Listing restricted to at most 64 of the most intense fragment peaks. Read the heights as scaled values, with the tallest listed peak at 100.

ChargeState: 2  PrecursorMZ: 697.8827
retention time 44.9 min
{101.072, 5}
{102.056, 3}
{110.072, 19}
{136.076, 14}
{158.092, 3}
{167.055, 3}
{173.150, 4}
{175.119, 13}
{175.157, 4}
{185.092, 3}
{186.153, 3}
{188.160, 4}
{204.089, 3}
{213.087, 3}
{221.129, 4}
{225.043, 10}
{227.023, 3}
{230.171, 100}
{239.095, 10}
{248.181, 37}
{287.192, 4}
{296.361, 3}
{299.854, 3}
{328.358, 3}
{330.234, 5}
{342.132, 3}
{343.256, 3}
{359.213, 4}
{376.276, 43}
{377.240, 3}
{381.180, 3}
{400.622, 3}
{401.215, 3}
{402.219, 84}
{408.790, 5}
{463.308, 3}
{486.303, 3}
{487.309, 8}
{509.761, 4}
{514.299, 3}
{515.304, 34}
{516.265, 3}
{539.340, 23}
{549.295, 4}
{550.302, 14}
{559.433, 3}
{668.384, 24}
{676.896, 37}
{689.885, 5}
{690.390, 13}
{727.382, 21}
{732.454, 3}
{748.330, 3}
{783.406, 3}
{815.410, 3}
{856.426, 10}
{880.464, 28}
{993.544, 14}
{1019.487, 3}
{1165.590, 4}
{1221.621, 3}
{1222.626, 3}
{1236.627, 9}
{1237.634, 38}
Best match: [+229.1629]-GDLPDEYK[+229.1629] (high, 99%)
Mods: a TMT 6/10/11-plex tag on the N-terminus and a TMT 6/10/11-plex tag on K8
Theoretical neutral mass: 1393.7495 Da
Matched intensity: 57%
Backbone bonds with an ion: 7 of 7
Species: Oreochromis niloticus
Precursor neutral mass: 1393.751 Da
Order taken from the database: none
Assignments:
{101.072, 5} <unknown>
{102.056, 3} <imm. E>
{110.072, 19} <unknown>
{136.076, 14} <imm. Y>
{158.092, 3} <unknown>
{167.055, 3} <unknown>
{173.150, 4} <unknown>
{175.119, 13} <unknown>
{175.157, 4} <unknown>
{185.092, 3} <PD-CO internal>
{186.153, 3} <unknown>
{188.160, 4} <unknown>
{204.089, 3} <unknown>
{213.087, 3} <PD internal>
{221.129, 4} <unknown>
{225.043, 10} <unknown>
{227.023, 3} <unknown>
{230.171, 100} <intact tag>
{239.095, 10} <unknown>
{248.181, 37} <unknown>
{287.192, 4} <b1>
{296.361, 3} <unknown>
{299.854, 3} <unknown>
{328.358, 3} <unknown>
{330.234, 5} <unknown>
{342.132, 3} <PDE internal>
{343.256, 3} <unknown>
{359.213, 4} <unknown>
{376.276, 43} <y1>
{377.240, 3} <unknown>
{381.180, 3} <unknown>
{400.622, 3} <unknown>
{401.215, 3} <unknown>
{402.219, 84} <b2>
{408.790, 5} <unknown>
{463.308, 3} <unknown>
{486.303, 3} <unknown>
{487.309, 8} <a3>
{509.761, 4} <unknown>
{514.299, 3} <unknown>
{515.304, 34} <b3>
{516.265, 3} <unknown>
{539.340, 23} <y2>
{549.295, 4} <unknown>
{550.302, 14} <unknown>
{559.433, 3} <unknown>
{668.384, 24} <y3>
{676.896, 37} <unknown>
{689.885, 5} <unknown>
{690.390, 13} <unknown>
{727.382, 21} <b5>
{732.454, 3} <unknown>
{748.330, 3} <unknown>
{783.406, 3} <y4>
{815.410, 3} <unknown>
{856.426, 10} <b6>
{880.464, 28} <y5>
{993.544, 14} <y6>
{1019.487, 3} <b7>
{1165.590, 4} <unknown>
{1221.621, 3} <unknown>
{1222.626, 3} <unknown>
{1236.627, 9} <unknown>
{1237.634, 38} <unknown>

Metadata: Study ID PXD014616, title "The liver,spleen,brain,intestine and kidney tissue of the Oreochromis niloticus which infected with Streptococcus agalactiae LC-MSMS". The sample derives from Oreochromis niloticus niloticus. Sample details: fraction: 5. Proteins were digested with trypsin. Instrument: Q Exactive; fragmentation: HCD.